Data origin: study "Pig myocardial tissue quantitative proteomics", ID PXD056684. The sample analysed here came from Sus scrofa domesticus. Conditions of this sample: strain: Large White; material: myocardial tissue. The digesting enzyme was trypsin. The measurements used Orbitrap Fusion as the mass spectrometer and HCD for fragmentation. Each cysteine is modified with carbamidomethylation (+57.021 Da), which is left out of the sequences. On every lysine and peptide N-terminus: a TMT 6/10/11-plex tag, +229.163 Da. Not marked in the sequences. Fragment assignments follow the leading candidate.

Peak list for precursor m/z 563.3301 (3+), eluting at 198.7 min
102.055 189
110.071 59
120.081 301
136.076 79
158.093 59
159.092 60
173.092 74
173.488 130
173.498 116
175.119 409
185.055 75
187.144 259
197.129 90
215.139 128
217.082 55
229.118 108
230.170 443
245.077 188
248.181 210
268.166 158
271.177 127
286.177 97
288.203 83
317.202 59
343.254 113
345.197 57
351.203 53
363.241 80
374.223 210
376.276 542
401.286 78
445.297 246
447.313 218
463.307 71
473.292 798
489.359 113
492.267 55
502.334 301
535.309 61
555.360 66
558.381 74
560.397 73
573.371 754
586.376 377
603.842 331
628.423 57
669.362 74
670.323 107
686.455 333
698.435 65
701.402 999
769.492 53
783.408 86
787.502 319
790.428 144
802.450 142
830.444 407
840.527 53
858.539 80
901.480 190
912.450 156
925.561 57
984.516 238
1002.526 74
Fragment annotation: 102.055: immonium E; 158.093: y1-NH3; 173.092: internal-AT; 175.119: y1; 187.144: internal-TI-CO; 197.129: internal-TI-H2O; 215.139: internal-TI; 217.082: internal-DE-CO; 229.118: internal-LD; 230.170: intact tag; 245.077: internal-DE; 268.166: internal-ATI-H2O; 271.177: y2-NH3; 286.177: internal-ATI; 288.203: y2; 317.202: b1; 374.223: b2; 401.286: y3; 445.297: a3; 473.292: b3; 502.334: y4; 555.360: y5-H2O; 558.381: a4; 573.371: y5; 586.376: b4; 686.455: y6; 701.402: b5; 769.492: y7-H2O; 787.502: y7; 802.450: a6; 830.444: b6; 840.527: y8-H2O; 858.539: y8; 901.480: b7; 984.516: b8-H2O; 1002.526: b8
Top candidate: SGVLDEATIATILR
How sure: 99%
Modified residues: only the fixed ones; Calculated mass: 1686.9719 Da; Mass error: -2.0 ppm; Intensity explained: 70%; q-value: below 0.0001; Stretches of unproven order: none